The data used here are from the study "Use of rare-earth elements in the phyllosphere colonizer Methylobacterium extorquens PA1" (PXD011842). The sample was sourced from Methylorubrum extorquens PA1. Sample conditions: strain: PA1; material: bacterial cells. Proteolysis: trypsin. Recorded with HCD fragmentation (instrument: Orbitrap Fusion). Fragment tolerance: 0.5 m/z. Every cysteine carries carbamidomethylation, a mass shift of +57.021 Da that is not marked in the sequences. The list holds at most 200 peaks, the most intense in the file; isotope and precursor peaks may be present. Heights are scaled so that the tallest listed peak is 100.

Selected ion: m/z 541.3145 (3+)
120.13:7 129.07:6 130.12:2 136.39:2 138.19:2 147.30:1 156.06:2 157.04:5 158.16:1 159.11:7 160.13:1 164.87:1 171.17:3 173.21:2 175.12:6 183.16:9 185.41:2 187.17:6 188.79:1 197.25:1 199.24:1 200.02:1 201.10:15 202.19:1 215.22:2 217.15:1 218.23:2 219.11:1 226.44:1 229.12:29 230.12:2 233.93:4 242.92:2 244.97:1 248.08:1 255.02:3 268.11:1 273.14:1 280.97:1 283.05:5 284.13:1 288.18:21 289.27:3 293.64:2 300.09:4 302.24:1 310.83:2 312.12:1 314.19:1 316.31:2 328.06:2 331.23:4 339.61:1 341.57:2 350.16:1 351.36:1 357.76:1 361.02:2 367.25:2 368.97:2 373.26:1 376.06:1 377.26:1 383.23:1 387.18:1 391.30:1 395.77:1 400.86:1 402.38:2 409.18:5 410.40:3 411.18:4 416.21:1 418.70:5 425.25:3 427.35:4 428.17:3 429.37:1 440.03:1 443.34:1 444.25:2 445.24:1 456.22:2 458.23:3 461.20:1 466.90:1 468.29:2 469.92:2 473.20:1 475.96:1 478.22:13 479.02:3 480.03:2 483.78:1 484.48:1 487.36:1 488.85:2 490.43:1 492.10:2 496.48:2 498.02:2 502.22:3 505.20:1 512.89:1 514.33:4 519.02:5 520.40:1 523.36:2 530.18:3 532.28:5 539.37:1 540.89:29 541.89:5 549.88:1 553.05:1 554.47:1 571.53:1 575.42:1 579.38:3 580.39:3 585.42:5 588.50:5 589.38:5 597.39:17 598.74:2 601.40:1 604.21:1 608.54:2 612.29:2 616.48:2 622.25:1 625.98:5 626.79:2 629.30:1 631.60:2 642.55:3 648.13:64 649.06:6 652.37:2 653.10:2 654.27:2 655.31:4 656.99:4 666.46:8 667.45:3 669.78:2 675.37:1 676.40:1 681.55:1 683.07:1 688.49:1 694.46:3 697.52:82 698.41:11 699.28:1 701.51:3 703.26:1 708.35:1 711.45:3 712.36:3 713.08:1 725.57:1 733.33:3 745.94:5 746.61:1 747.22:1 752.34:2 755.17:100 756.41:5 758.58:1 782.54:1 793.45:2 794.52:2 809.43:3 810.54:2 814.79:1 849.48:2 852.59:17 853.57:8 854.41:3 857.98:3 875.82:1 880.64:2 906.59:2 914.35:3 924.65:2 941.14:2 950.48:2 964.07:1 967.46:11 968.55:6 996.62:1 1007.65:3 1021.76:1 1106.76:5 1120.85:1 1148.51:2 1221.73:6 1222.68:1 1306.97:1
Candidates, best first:
#1 IDVTLPLREAPEIR	very strong
Modified residues: none | Elemental formula: C72H124N20O22 | Calculated monoisotopic mass: 1620.9199 Da | Cleavages seen: 9 of 13 | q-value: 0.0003 | Protein match: Phenylalanine--tRNA ligase alpha subunit (pheS, A0A2N9AUF0) | Location: 91-104 | Stretches of unproven order: L5-L7, R8-E9, P11-E12
Fragment annotation:
- y(1)+, 175.12
- a(2)+, 201.10
- b(2)+, 229.12
- y(2)+, 288.18
- b(3)+, 328.06
- b(4)-H2O+, 411.18
- y(4)+, 514.33
- y(5)+, 585.42
- y(10)++, 597.39
- y(11)++, 648.13
- y(12)++, 697.52
- b(7)+, 752.34
- y(13)++, 755.17
- y(7)-H2O+, 852.59
- y(7)-H2O+ M+1, 853.57